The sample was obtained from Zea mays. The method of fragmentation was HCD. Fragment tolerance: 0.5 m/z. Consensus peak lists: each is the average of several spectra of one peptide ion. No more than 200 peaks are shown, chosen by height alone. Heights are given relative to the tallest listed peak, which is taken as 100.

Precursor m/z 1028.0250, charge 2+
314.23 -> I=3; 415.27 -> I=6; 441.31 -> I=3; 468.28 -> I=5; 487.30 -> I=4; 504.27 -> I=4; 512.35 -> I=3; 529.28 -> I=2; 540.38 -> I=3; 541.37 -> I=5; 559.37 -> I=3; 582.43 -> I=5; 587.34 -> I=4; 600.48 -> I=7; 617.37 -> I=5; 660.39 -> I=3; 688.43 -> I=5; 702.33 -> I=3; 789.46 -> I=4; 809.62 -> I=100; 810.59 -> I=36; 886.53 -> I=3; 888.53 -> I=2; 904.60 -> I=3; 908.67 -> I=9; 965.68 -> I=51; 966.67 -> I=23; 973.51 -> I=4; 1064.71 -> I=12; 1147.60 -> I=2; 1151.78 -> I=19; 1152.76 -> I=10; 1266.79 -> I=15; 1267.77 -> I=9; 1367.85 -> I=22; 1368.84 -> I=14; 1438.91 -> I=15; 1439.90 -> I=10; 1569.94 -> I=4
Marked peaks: y7+ = 809.62, y8+ = 908.67, y9+ = 965.68, y10+ = 1064.71, y11+ = 1151.78, y12+ = 1266.79, y13+ = 1367.85, y14+ = 1438.91, y15+ = 1569.94, b3+ = 314.23, b6+ = 617.37, b7+ = 688.43, b8+ = 789.46, b9+ = 904.60, b12+ = 1147.60, y5-NH3+ = 582.43, b5-H2O+ = 468.28, b9-H2O+ = 886.53, b10-H2O+ = 973.51, a7+ = 660.39, y7+ isotope = 810.59, y9+ isotope = 966.67, y11+ isotope = 1152.76, y12+ isotope = 1267.77, y13+ isotope = 1368.84, y14+ isotope = 1439.90
Interpretation: ALEGDMATDSVGVPLPDVLR - almost certain, 99%
Bonds covered: 10 of 19 | Residues the ladder does not order: A1-E3, G4-D5, P14-R20